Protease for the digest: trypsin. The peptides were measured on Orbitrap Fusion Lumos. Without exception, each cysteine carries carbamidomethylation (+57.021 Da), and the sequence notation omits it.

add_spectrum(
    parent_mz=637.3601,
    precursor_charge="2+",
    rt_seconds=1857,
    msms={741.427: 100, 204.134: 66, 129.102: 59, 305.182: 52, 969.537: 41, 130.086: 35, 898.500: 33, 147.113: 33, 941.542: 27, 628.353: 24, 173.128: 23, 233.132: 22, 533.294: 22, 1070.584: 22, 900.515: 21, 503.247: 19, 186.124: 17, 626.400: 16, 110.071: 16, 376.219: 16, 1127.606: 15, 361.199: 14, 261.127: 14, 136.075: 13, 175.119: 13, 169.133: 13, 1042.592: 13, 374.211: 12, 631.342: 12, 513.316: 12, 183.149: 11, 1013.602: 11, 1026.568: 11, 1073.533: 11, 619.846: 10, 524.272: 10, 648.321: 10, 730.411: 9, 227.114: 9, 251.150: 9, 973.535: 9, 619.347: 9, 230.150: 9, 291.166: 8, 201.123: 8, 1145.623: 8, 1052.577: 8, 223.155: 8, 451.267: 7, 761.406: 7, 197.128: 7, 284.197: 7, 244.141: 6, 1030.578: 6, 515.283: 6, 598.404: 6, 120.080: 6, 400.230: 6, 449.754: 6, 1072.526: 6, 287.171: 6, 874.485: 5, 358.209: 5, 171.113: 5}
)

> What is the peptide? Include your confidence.
M(+15.99)LLGLVKPDSGK, probability 0.99

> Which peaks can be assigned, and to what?
204.13 is y2, 129.10 is y1-H2O, 130.09 is y1-NH3, 147.11 is y1, 628.35 is precursor-H2O²⁺, 233.13 is a2, 1070.58 is b10, 900.52 is y9, 503.25 is y5, 186.12 is y2-H2O, 1127.61 is b11, 261.13 is b2, 1042.59 is a10, 374.21 is b3, 631.34 is y6, 1013.60 is y10, 730.41 is y7, 291.17 is y3, 1052.58 is b10-H2O, 197.13 is b2-CH4SO, 284.20 is int LLG

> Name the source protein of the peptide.
ABC transporter (CUC04_08810, A0A2G9ICH5), residues 327 to 338 (not unique: other genes encoding it, 13).

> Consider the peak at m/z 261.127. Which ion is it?
The identity of the m/z 261.127 peak is b2: the first 2 residues (ML), charge 1+.

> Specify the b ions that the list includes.
b2, b3, b10 and b11.